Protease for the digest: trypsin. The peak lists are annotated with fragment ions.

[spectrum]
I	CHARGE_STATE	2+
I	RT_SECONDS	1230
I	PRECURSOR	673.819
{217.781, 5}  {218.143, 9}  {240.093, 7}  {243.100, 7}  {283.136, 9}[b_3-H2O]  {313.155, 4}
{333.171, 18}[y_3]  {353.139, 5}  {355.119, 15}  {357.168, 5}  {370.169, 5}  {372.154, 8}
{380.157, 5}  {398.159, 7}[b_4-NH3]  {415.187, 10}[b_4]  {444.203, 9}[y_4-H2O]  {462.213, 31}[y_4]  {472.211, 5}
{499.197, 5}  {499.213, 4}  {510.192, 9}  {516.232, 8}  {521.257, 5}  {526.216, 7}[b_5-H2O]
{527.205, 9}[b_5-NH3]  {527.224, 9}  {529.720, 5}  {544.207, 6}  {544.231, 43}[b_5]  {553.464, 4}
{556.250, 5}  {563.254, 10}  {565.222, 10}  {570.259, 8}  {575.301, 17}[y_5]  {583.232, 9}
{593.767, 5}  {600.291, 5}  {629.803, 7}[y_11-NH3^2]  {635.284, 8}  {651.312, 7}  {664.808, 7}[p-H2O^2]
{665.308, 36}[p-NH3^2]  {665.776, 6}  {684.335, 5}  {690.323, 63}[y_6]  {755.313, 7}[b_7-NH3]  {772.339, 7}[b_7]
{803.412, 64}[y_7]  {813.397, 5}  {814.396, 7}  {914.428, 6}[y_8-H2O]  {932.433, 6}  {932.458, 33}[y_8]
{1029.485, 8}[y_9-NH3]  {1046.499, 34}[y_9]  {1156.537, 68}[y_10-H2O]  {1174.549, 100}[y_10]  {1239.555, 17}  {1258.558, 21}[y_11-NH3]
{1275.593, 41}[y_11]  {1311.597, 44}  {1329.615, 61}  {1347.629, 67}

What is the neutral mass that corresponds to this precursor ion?
In daltons, 1345.623, from (m/z − 1.00728) × 2.

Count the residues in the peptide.
12 residues long.

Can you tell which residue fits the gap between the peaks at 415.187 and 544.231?
The peaks are 129.044 apart, matching glutamate (E) with residue mass 129.043.

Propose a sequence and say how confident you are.
ATQNELDIEDAK 99%

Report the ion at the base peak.
m/z: 1174.549 | Ion: y_10 | Description: the last 10 residues (QNELDIEDAK), charge 1+

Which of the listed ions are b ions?
b4, b5 and b7.